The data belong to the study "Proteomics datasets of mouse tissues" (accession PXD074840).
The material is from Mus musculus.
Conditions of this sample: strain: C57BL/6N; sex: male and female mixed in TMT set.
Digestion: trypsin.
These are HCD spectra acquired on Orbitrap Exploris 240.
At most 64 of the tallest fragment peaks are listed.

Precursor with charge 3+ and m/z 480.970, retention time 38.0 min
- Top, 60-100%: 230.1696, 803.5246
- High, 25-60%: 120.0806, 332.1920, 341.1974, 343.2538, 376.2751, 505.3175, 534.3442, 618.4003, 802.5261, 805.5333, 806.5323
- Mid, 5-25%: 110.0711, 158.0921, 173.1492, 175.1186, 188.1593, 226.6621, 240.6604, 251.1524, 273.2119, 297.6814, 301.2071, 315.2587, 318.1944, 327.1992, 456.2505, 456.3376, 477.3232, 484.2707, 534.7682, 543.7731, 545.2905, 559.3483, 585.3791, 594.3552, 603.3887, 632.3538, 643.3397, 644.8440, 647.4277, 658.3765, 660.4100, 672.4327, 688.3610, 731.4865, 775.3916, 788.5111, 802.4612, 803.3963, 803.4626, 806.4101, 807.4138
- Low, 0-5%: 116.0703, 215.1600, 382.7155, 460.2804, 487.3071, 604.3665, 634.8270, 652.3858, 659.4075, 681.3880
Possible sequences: {"(+229.16)-LHNSLIGTK(+229.16)": "confident, 99%"}
Modified residues: a TMT 6/10/11-plex tag on the N-terminus and a TMT 6/10/11-plex tag on K9 | Monoisotopic mass: 1439.8866 Da | Bonds covered: 8 of 8 | Protein: Vigilin (Hdlbp, Q8VDJ3) | Taxon: Mus musculus | Residues the ladder does not order: none
Annotated peaks:
m/z 110.0711: imm(H)
m/z 230.1696: whole tag
m/z 240.6604: b2++
m/z 297.6814: b3++
m/z 315.2587: a1
m/z 332.1920: b4-H2O++
m/z 341.1974: b4++
m/z 343.2538: b1
m/z 376.2751: y1
m/z 477.3232: y2
m/z 534.3442: y3
m/z 594.3552: b3
m/z 647.4277: y4
m/z 681.3880: b4